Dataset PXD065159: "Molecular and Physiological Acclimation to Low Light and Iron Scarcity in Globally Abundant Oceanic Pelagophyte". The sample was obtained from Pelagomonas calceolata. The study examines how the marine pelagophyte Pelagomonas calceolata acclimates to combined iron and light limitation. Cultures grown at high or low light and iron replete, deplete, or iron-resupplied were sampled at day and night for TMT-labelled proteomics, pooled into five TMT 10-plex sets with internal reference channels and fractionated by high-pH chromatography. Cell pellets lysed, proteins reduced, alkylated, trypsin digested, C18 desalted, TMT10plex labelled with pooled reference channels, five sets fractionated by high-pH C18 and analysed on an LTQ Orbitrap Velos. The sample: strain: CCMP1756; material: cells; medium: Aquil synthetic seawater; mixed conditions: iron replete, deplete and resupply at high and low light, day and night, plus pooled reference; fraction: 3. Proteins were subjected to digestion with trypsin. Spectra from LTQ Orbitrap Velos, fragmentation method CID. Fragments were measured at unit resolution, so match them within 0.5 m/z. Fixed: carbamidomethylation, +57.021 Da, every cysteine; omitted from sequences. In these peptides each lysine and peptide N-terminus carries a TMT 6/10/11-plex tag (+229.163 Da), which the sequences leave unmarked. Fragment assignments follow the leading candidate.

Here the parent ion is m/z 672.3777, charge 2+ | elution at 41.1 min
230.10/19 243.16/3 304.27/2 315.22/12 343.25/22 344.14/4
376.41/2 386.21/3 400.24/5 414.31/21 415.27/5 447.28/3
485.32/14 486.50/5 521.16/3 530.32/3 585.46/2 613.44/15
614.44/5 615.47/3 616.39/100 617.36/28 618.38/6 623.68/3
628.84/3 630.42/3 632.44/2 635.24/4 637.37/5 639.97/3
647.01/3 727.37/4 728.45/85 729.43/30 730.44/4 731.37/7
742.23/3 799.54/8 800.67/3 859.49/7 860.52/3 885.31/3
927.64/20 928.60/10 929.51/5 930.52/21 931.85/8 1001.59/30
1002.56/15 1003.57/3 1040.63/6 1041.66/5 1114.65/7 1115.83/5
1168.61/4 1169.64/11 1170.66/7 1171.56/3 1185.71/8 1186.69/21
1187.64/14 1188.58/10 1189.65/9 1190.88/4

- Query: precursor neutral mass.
  First m/z − 1.00728, then × 2: 1342.741 Da.

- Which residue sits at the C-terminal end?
  R (arginine).

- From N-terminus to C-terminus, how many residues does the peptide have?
  Length: 10 residues.

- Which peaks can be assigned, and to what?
  304.27,y2 +ER
616.39,y5 +AQL
731.37,y6 +D
859.49,y7 +Q
930.52,y8 +A
1001.59,y9 +A
343.25,b1 +L
414.31,b2 +A
485.32,b3 +A
613.44,b4 +Q
728.45,b5 +D
799.54,b6 +A
927.64,b7 +Q
1040.63,b8 +L
1169.64,b9 +E
400.24,y3-NH3
315.22,a1
585.46,a4
415.27,b2 isotope
486.50,b3 isotope
614.44,b4 isotope
617.36,y5 isotope
729.43,b5 isotope
800.67,b6 isotope
860.52,y7 isotope
928.60,b7 isotope
1002.56,y9 isotope
1041.66,b8 isotope
1170.66,b9 isotope

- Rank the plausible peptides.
  1) LAAQDAQLER: 99%